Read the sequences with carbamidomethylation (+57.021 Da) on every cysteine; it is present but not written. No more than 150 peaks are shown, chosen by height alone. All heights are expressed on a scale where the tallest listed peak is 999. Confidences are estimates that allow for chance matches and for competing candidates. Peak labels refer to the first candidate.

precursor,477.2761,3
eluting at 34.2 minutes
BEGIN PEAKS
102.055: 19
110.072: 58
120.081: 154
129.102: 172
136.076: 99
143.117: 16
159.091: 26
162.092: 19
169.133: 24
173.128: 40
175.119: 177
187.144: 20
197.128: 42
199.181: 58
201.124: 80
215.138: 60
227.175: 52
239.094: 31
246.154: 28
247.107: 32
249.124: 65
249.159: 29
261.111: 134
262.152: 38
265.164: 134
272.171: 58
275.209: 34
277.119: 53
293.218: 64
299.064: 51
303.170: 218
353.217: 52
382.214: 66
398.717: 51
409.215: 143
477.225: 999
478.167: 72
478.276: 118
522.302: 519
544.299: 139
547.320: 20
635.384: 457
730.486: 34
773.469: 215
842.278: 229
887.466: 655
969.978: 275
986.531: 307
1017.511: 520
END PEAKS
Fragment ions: H immonium 110.072; F immonium 120.081; internal TV-CO 173.128; y1 175.119; internal LT-CO 187.144; internal LT-H2O 197.128; internal LL-CO 199.181; internal TV 201.124; internal LT 215.138; internal LL 227.175; y2 262.152; y3 409.215; y4 522.302; y9++ 544.299; y5 635.384; y7 887.466; y8 986.531
Possible peptides: {"KLTTVDHLLFSR": 0.99}
Modifications: none
Chemical formula: C65H108N18O18
Theoretical neutral mass: 1428.8089 Da
Explained intensity: 43%
Cleavages seen: 8 of 11
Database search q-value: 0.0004
Species: Chlamydomonas reinhardtii
Precursor neutral mass: 1428.806 Da
Order taken from the database: K1-T3, D6-H7

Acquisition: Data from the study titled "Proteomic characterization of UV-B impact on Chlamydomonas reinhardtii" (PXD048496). Derived from Chlamydomonas reinhardtii. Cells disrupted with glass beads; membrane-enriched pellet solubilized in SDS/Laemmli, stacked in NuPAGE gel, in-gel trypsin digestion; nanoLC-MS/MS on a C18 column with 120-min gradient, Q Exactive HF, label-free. The protease used was trypsin. The experiment used Q Exactive HF as its mass spectrometer.